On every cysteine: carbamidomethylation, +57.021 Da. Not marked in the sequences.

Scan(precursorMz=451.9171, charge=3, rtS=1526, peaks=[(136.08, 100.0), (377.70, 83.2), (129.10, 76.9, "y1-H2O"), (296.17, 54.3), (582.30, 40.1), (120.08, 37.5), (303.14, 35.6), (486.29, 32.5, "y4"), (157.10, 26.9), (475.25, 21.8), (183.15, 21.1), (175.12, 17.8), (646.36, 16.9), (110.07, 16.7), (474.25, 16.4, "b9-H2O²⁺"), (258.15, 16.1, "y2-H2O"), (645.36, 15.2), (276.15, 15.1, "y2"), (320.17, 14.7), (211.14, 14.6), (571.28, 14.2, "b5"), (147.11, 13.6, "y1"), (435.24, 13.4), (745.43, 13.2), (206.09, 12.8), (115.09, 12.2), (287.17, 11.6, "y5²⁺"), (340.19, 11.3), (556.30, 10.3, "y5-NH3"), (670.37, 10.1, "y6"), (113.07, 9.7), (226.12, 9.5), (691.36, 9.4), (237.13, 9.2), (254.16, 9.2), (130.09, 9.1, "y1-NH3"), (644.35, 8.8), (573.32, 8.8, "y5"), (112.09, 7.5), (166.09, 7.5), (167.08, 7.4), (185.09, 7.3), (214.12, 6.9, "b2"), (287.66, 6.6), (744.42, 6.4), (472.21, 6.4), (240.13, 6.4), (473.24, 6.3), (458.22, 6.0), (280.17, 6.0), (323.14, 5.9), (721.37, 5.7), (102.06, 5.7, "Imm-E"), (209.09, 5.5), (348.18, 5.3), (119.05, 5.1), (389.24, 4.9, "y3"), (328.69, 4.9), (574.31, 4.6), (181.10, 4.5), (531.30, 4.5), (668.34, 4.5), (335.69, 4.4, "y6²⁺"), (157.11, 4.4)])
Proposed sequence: VNNKDLPSPIEK, 99%
PTMs: none
Molecular formula: C59H100N16O20
Mass error: -0.4 ppm
Explained intensity: 25%
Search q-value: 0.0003
Order not fixed by the main ion series: V1-N2, N3-D5

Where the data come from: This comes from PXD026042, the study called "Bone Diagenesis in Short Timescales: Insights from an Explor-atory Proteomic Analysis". Material from Rattus rattus was analysed. Exploratory bottom-up proteomics of rat limb bones to see how post-mortem conditions affect bone protein decay over short forensic timescales. Whole carcasses and excised fleshed limbs were exposed on a plastic surface, and defleshed bones were buried in soil. Samples were retrieved at intervals over 28 weeks, with 0-week controls. Recorded for this sample: material: limb bone; extract: acid-insoluble guanidine hydrochloride extract. Enzymatic digestion was performed using trypsin. Measured on Q Exactive HF.